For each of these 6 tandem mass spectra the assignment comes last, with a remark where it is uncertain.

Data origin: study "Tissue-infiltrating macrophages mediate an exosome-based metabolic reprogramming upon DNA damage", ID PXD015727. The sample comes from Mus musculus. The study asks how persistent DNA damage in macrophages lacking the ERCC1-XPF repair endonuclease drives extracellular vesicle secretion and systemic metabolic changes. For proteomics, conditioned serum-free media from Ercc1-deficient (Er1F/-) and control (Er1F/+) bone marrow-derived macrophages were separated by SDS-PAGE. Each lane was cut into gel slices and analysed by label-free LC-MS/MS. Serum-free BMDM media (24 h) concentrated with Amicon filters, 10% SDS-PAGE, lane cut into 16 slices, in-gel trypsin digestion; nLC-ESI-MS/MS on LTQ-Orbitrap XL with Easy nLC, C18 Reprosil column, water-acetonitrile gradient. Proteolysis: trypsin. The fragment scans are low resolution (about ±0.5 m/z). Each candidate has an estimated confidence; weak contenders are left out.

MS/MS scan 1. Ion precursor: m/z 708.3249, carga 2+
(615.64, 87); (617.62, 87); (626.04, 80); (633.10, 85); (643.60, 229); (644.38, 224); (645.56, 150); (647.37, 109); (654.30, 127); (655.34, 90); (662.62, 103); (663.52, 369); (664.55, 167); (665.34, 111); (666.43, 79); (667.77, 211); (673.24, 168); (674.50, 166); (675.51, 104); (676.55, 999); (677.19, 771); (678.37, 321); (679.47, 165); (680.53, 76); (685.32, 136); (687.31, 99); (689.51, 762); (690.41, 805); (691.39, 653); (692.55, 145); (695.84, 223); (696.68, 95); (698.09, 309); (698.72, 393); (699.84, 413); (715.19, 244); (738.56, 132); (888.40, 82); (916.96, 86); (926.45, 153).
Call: no confident match

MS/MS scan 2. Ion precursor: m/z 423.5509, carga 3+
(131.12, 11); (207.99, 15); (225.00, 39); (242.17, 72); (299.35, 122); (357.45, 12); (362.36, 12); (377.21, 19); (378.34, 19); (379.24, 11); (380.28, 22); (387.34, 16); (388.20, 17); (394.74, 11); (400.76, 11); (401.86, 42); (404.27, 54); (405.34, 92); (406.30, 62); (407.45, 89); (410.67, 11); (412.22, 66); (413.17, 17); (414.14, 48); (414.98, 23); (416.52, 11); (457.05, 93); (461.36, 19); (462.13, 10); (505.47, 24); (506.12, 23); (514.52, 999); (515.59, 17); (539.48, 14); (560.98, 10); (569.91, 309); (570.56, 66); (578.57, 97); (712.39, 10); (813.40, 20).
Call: LQDVTDDH(+57.02)IR (prob. 0.65); LQDVTDD(+57.02)HIR (prob. 0.05); other (prob. 0.30)
Fragment matches (best match):
ion	m/z
b2-17	225.00
b2	242.17
y4^2+	299.35
y6^2+	407.45
y7^2+	457.05
y8-18^2+	505.47
y8^2+	514.52
y9^2+	578.57

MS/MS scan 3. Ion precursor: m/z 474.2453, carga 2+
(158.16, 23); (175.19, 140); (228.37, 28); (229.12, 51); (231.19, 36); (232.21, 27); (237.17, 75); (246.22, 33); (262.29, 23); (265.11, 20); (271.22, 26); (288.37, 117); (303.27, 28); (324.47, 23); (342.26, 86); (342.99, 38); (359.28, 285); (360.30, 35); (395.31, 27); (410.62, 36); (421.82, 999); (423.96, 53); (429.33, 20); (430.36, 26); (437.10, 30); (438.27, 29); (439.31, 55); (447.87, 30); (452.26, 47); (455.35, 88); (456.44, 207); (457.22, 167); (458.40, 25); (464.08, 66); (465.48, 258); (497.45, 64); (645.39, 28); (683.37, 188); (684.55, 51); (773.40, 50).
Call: TYGEH(+57.02)KR (prob. 0.75); other (prob. 0.25)
Fragment matches:
ion	m/z
y1-17	158.16
y1	175.19
a2	237.17
b2	265.11
y2	303.27
y5^2+	342.26
parent-18^2+	465.48
y3	497.45
b5	645.39
y5	683.37
y5 13C	684.55
b6	773.40

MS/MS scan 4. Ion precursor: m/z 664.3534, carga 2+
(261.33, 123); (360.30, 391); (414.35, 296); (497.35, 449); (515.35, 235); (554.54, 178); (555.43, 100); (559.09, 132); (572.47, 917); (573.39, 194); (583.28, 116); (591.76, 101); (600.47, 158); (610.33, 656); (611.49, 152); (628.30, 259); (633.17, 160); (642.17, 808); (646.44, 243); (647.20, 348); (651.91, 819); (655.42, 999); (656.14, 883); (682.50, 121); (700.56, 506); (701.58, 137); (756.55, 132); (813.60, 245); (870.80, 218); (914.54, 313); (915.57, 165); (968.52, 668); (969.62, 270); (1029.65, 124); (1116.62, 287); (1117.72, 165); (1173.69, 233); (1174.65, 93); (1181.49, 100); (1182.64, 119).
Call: no confident match

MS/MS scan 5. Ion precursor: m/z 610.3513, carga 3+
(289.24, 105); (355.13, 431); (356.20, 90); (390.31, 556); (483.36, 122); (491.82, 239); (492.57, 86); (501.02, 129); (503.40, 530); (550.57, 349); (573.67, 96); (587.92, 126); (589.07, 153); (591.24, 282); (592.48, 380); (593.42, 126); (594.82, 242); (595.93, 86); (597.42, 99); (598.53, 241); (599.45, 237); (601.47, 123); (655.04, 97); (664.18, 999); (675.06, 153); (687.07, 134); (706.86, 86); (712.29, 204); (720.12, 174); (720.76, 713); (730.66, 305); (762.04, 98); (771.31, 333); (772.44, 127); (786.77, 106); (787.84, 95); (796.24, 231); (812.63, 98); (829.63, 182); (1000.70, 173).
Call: (+57.02)-TKGVDEVTIVNILTNR (prob. 0.65); TKGVDE(+57.02)VTIVNILTNR (prob. 0.05); other (prob. 0.30)
Fragment matches (best match):
ion	m/z
y2	289.24
y3	390.31
b9^2+	501.02
y4	503.40
b10^2+	550.57
b11-18^2+ or y5-18	598.53
b12-18^2+	655.04
b12^2+	664.18
b13^2+	720.76
y6	730.66
b14-18^2+	762.04
b14^2+	771.31
y7	829.63
b9	1000.70

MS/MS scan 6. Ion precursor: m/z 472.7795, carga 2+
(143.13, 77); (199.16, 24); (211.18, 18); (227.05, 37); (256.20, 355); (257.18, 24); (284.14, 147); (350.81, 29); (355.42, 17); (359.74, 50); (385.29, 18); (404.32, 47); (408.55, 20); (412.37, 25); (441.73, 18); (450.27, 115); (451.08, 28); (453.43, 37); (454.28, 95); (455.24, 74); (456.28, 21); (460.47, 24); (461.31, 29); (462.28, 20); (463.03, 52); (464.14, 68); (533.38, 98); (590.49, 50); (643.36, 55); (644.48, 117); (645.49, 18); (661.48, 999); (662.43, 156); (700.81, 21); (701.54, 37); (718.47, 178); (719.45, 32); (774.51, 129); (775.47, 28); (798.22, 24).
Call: (+57.02)-ILQESGLK (prob. 0.65); other (prob. 0.35)
Fragment matches:
ion	m/z
a1	143.13
a2	256.20
b2	284.14
y4	404.32
b3	412.37
y5	533.38
y6-18	643.36
y6-17	644.48
y6-17 13C	645.49
y6	661.48
y6 13C	662.43
y7	774.51
y7 13C	775.47